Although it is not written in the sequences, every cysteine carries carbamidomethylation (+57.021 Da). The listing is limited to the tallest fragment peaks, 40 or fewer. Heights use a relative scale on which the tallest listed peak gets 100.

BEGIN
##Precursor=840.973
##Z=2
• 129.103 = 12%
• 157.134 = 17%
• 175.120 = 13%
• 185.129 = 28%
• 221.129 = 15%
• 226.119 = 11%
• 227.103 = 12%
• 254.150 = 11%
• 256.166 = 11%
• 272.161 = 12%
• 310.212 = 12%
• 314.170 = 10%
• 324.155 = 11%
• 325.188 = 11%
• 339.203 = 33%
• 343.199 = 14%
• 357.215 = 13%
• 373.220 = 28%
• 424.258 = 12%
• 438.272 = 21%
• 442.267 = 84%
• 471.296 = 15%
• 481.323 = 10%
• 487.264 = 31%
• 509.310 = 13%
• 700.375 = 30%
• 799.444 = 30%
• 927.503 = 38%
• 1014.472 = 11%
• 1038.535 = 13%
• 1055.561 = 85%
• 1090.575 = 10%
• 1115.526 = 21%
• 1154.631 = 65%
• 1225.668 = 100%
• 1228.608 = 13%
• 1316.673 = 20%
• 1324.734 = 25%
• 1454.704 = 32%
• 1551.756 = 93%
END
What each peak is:
157.134	a2
175.120	y1
185.129	b2
254.150	int(ATV-H2O)
256.166	b3
272.161	int(ATV)
339.203	b4-H2O
343.199	int(ATVA)
357.215	b4
373.220	y3
438.272	b5-H2O
487.264	y4
509.310	b6-H2O
700.375	y6
799.444	y7
927.503	y8
1038.535	y9-NH3
1055.561	y9
1154.631	y10
1225.668	y11
1324.734	y12
Best hit: AIATVAVQQVNVNPTR
Assignment confidence: high
Other candidates: none
Formula: C72H125N23O23 | Bond coverage: 12 of 15 | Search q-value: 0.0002 | Observed mass: 1679.931 Da | Stretches of unproven order: A1-I2, N11-V12, P14-T15

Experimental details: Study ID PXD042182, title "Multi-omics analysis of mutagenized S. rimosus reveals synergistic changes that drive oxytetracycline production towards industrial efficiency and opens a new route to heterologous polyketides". Organism: Streptomyces rimosus subsp. rimosus. The protein sample was treated with trypsin for digestion. The instrument used was Q Exactive HF. Where isotope peaks gave a fragment's charge, it was converted to its singly charged m/z.